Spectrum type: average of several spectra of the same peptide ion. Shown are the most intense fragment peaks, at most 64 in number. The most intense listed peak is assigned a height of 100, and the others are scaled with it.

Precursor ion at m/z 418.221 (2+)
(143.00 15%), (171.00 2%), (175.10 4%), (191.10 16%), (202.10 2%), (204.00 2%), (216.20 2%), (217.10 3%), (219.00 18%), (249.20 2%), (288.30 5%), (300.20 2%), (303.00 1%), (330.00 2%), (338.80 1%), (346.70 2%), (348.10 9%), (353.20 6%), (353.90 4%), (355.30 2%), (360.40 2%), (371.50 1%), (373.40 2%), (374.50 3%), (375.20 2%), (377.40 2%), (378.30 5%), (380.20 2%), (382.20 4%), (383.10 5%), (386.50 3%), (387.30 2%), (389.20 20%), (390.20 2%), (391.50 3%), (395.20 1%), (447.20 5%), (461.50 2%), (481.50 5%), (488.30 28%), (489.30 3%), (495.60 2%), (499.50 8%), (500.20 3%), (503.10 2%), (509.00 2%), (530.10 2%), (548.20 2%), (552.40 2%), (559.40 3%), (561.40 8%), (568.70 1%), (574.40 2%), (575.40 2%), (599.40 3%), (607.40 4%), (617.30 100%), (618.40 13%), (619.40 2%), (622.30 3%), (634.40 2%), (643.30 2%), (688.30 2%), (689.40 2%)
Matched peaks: 175.10: y1 | 288.30: y2 | 389.20: y3 | 488.30: y4 | 617.30: y5 | 219.00: b2 | 348.10: b3 | 447.20: b4 | 599.40: y5-H2O | 191.10: a2 | 390.20: y3 isotope | 489.30: y4 isotope | 618.40: y5 isotope
Peptide: SMEVTIR, high
Monoisotopic mass: 834.4269 Da
Bonds covered: 5 of 6
Species: Schizosaccharomyces pombe
Stretches of unproven order: S1-M2

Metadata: Taxon: Schizosaccharomyces pombe. The fragmentation method was CID. Low-resolution MS/MS; allow 0.5 m/z on fragment masses.